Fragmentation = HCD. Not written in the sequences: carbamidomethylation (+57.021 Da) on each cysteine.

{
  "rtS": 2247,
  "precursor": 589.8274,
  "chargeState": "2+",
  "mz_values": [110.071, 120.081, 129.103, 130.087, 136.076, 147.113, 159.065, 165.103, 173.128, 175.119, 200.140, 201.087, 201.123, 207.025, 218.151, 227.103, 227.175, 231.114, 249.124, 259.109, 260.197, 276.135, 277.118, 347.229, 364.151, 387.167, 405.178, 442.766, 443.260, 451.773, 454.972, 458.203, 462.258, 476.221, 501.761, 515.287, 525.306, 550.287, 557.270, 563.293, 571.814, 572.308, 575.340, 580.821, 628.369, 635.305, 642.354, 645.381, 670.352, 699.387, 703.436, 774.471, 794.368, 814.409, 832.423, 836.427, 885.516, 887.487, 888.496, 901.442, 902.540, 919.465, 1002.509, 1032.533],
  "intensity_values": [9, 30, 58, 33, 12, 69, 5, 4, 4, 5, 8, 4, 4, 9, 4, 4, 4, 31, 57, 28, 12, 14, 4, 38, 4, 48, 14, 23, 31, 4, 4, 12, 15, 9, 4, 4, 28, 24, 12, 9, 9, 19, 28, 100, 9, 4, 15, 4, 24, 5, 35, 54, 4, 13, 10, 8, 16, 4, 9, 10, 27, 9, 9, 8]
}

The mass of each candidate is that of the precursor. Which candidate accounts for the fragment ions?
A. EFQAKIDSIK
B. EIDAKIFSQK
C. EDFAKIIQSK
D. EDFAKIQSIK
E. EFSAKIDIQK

Best fit: A

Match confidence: 0.99
Peak annotations:
- y1, 147.11
- y2, 260.20
- y3, 347.23
- y4, 462.26
- y5, 575.34
- y6, 703.44
- y7, 774.47
- y8, 902.54
- y8²⁺, 451.77
- y9²⁺, 525.31
- b2, 277.12
- b3, 405.18
- b4, 476.22
- b7, 832.42
- b8, 919.47
- b9, 1032.53
- y1-H2O, 129.10
- y1-NH3, 130.09
- y8-NH3, 885.52
- y8-H2O²⁺, 442.77
- y8-NH3²⁺, 443.26
- b2-H2O, 259.11
- b3-H2O, 387.17
- b4-H2O, 458.20
- b6-H2O, 699.39
- b7-H2O, 814.41
- b8-H2O, 901.44
- a2, 249.12
- parent-H2O²⁺, 580.82
- int. SI-CO, 173.13
- int. AK, 200.14
- int. SI, 201.12
- int. FQ, 276.14
- immonium F, 120.08